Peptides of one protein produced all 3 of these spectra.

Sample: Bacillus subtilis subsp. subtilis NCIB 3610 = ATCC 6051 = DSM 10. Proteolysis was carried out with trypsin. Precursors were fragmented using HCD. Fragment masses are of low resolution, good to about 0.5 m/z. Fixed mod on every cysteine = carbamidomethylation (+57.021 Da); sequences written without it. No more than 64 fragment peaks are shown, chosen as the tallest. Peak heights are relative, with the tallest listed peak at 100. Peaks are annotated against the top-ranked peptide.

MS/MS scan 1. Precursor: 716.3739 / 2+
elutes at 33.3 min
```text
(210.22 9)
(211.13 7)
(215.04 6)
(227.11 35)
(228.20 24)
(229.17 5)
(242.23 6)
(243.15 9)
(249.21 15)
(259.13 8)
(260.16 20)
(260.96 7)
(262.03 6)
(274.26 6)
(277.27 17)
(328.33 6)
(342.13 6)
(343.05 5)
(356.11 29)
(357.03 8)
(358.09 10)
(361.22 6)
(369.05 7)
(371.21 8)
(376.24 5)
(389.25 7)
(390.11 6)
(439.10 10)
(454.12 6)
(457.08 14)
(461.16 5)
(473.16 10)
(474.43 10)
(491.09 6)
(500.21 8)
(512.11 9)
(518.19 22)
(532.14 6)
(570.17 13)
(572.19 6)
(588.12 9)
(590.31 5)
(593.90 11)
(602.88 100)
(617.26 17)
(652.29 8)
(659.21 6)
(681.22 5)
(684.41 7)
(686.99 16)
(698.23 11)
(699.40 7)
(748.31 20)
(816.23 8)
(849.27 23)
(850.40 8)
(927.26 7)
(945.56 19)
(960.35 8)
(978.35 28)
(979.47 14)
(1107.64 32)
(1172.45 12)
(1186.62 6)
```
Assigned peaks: 260.16: y2 +LK, 389.25: y3 +E, 518.19: y4 +E, 617.26: y5 +V, 748.31: y6 +M, 849.27: y7 +T, 978.35: y8 +E, 1107.64: y9 +E, 602.88: y10(2+) +P, 652.29: y11(2+) +V, 454.12: b4, 684.41: b6 +ET, 1172.45: b10, 243.15: y2-NH3, 371.21: y3-H2O, 500.21: y4-H2O, 960.35: y8-H2O, 1186.62: y10-H2O, 593.90: y10-H2O(2+), 210.22: b2-H2O, 850.40: y7 M+1, 979.47: y8 M+1
Candidate: KVPEETMVEELK (0.99)

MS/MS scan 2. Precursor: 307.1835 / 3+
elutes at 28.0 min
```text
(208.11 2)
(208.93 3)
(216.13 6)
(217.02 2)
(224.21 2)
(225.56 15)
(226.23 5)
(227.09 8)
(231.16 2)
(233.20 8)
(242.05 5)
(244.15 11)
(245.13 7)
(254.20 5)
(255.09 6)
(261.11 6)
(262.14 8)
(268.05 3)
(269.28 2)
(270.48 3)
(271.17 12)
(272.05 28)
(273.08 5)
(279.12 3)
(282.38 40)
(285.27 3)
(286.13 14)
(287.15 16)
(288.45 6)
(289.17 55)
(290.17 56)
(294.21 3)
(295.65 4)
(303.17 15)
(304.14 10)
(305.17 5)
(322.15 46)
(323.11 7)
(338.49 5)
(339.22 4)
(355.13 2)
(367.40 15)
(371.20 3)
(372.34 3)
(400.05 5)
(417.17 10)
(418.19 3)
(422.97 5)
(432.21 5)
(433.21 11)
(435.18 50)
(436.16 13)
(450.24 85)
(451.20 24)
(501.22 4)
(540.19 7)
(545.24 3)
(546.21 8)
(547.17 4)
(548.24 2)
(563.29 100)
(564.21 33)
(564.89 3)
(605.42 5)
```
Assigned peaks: 303.17: y2 +RK, 450.24: y3 +F, 225.56: y3(2+), 563.29: y4 +L, 282.38: y4(2+), 367.40: y6(2+) +GL, 244.15: b3 +GEG, 286.13: y2-NH3, 433.21: y3-NH3, 451.20: y3 M+1, 564.21: y4 M+1
Candidate: GEGLLFRK (0.99)

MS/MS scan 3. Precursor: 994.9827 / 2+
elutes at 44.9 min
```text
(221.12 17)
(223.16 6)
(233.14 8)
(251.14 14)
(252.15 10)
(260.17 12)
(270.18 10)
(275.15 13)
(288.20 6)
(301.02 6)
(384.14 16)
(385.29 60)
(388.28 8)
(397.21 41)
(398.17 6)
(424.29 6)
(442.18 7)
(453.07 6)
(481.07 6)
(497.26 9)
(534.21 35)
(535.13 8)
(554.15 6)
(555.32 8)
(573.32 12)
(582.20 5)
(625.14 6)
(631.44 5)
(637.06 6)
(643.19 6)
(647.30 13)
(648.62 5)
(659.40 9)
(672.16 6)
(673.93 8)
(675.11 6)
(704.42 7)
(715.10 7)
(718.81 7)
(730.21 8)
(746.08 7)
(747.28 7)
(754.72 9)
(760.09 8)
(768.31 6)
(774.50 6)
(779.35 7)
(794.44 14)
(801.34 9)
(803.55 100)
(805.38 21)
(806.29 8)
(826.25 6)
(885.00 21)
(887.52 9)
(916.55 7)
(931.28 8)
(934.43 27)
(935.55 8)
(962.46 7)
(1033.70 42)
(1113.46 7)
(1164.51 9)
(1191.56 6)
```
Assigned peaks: 260.17: y2 +IK, 397.21: y3 +H, 534.21: y4 +H, 647.30: y5 +L, 805.38: y7 +SA, 934.43: y8 +E, 1033.70: y9 +V, 1164.51: y10 +M, 704.42: y13(2+) +ADG, 754.72: y14(2+) +T, 803.55: y15(2+) +P, 885.00: y16(2+) +Y, 221.12: b2 +YG, 384.14: b3 +Y, 481.07: b4 +P, 582.20: b5 +T, 768.31: b7 +AD, 794.44: y15-H2O(2+), 453.07: a4, 554.15: a5, 398.17: y3 M+1, 535.13: y4 M+1, 806.29: y7 M+1, 935.55: y8 M+1
Candidate: YGYPTADGMVESALHHIK (0.99)

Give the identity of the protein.
4-hydroxy-3-methylbut-2-en-1-yl diphosphate synthase (flavodoxin) (ispG, P54482).

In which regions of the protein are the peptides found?
YGYPTADGMVESALHHIK (149-166), GEGLLFRK (325-332), KVPEETMVEELK (338-349).

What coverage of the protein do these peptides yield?
Out of 377 residues, 38; that is 10%.